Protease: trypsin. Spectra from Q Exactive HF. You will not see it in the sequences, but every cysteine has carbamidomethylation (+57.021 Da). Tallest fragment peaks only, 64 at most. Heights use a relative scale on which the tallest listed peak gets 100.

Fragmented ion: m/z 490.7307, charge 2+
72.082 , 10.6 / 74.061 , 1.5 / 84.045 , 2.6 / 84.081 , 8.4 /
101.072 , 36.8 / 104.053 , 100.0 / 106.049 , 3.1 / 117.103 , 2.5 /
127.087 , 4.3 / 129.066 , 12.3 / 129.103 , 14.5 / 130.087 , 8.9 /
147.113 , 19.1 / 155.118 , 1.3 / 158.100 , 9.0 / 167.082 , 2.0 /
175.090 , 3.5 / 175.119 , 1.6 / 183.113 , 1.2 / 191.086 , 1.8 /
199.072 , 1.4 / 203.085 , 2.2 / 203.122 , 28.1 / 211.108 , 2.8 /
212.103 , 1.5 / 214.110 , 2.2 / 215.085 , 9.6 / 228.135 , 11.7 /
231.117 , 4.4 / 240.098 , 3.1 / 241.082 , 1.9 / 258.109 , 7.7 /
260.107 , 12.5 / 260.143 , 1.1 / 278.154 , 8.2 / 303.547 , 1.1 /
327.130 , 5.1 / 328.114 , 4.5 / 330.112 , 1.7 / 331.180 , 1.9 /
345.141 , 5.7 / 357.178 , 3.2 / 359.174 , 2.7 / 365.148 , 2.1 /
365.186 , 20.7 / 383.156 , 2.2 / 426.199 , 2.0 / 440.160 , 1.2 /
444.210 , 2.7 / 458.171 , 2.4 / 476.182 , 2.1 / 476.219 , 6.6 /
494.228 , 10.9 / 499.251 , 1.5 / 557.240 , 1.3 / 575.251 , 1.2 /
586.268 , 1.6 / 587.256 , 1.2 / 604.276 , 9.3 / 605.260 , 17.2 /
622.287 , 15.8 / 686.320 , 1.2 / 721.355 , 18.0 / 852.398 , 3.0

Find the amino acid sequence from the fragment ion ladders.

The precursor at m/z 490.7307 with charge 2+ has a neutral mass of 979.447 Da.

y-ion series, C-terminus onward, starting at 19.018 (water plus a proton):
y1 147.113: +128.095 = K
y2 278.154: +131.041 = M
y3 365.186: +87.032 = S
y4 494.228: +129.042 = E
y5 622.287: +128.059 = Q
y6 721.355: +99.068 = V
y7 852.398: +131.043 = M
From the last y ion up to MH+: 128.06 = perhaps Q, or A + G (order unknown)

b ladder from the N-terminus, baseline proton = 1.007:
b ion 129.066: +128.059 = perhaps Q, or A + G (order unknown)
b ion 260.107: +131.041 = M
b ion 359.174: +99.067 = V

Result: <128.059>MVQESMK, incomplete where a mass is shown.

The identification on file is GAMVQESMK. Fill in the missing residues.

- GA: calculated 128.059, observed 128.059
The whole peptide comes to 979.447 Da, against 979.447 measured.

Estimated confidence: 0.99
Explained peaks:
M immonium 104.053
a2 101.072
int. MV-CO 203.122
y3 365.186
y1 147.113
y6 721.355
y5-NH3 605.260
y5 622.287
y1-H2O 129.103
b3 260.107
b2 129.066
int. VQ 228.135
y4 494.228
V immonium 72.082
y5-H2O 604.276
y1-NH3 130.087
K-NH3 immonium 84.081
y2 278.154
int. QE 258.109
y4-H2O 476.219
int. QES 345.141
int. QES-H2O 327.130
int. MV 231.117
int. AM-CO 175.090
int. VQE 357.178
int. QE-H2O 240.098
y7 852.398
b4 359.174
int. VQES 444.210
E-H2O immonium 84.045
int. AM 203.085
int. QESM 476.182
a4 331.180
y2-H2O 260.143